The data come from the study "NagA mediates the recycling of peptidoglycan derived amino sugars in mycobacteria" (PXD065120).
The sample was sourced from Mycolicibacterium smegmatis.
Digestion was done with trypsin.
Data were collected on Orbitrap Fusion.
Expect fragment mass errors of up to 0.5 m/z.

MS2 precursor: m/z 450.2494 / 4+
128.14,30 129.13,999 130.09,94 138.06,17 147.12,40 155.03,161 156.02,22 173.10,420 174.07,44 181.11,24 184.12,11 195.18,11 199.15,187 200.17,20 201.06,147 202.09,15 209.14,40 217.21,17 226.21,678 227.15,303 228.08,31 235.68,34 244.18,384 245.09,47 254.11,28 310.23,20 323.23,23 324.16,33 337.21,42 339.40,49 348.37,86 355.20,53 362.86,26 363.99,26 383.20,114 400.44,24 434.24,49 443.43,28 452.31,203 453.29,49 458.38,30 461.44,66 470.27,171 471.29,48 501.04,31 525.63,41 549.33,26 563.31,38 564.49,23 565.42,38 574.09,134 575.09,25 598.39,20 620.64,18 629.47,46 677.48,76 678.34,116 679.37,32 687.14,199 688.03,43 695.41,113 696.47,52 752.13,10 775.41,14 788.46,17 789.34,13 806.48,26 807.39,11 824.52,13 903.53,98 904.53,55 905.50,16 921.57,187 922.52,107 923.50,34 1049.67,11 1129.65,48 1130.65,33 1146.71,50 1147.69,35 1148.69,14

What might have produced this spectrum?
AEPKPEPKPEPKPEPK (prob. 0.90); PEPKAEPKPEPKPEPK (prob. 0.05)
The evidence is split between these peptides.

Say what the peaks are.
129.13 → y1-H2O+
147.12 → y1+
173.10 → a2+
201.06 → b2+
226.21 → y2-H2O+
235.68 → y4++
244.18 → y2+
348.37 → y6++
355.20 → y3-H2O+
383.20 → y10+++
461.44 → y8++
470.27 → y4+
471.29 → y4+ M+1
574.09 → y10++
598.39 → y5+
677.48 → y6-H2O+
687.14 → y12++
695.41 → y6+
696.47 → y6+ M+1
806.48 → y7-H2O+
807.39 → y7-H2O+ M+1
903.53 → y8-H2O+
904.53 → y8-H2O+ M+1
921.57 → y8+
922.52 → y8+ M+1
1049.67 → y9+
1129.65 → y10-NH3+
1130.65 → y10-NH3+ M+1
1146.71 → y10+
1147.69 → y10+ M+1